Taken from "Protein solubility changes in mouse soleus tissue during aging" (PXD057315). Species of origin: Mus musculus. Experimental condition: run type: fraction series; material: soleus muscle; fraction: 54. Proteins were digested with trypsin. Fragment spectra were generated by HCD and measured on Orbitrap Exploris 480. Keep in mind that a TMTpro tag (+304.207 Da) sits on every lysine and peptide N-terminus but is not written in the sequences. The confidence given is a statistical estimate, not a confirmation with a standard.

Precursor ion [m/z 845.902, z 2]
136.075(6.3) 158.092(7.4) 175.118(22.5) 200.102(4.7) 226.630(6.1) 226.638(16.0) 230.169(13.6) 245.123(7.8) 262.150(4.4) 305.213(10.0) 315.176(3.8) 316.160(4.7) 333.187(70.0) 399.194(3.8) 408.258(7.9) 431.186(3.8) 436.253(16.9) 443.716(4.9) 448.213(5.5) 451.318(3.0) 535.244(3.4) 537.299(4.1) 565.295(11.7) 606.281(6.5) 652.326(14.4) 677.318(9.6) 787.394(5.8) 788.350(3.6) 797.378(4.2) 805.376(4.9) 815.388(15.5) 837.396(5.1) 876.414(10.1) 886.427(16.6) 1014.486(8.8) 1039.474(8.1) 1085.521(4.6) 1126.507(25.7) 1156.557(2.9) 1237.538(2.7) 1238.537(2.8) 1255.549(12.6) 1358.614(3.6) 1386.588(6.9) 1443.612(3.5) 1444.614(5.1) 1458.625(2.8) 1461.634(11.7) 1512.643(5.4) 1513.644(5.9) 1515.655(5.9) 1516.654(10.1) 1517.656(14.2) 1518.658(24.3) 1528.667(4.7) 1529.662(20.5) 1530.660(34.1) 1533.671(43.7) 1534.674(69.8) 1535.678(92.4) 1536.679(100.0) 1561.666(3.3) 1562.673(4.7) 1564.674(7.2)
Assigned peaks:
y(1): 175.12
y(2): 262.15
y(3): 333.19
y(4): 448.21
y(5): 535.24
y(6): 606.28
y(7): 677.32
y(8): 805.38
y(9): 876.41
y(10): 1039.47
y(11): 1126.51
y(12): 1255.55
b(1): 436.25
b(2): 565.30
b(3): 652.33
b(4): 815.39
b(5): 886.43
b(6): 1014.49
b(7): 1085.52
b(8): 1156.56
b(10): 1358.61
y(1)-NH3: 158.09
y(2)-NH3: 245.12
y(3)-H2O: 315.18
y(3)-NH3: 316.16
y(4)-NH3: 431.19
y(8)-NH3: 788.35
y(12)-H2O: 1237.54
b(4)-H2O: 797.38
a(1): 408.26
a(2): 537.30
a(4): 787.39
precursor-NH3 2+: 837.40
imm Y: 136.08
whole tag: 305.21
y(12)-H2O 13C: 1238.54
Suggested sequence: MESYAQAASDASR
Estimated probability: 0.99
Next best: none close
Theoretical neutral mass: 1689.7953 Da; Bond coverage: 12 of 12; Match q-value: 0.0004; From protein: Protein unc-45 homolog B (Unc45b, Q8CGY6); Protein positions: 56-68; Protein's organism: Mus musculus; Observed mass: 1689.789 Da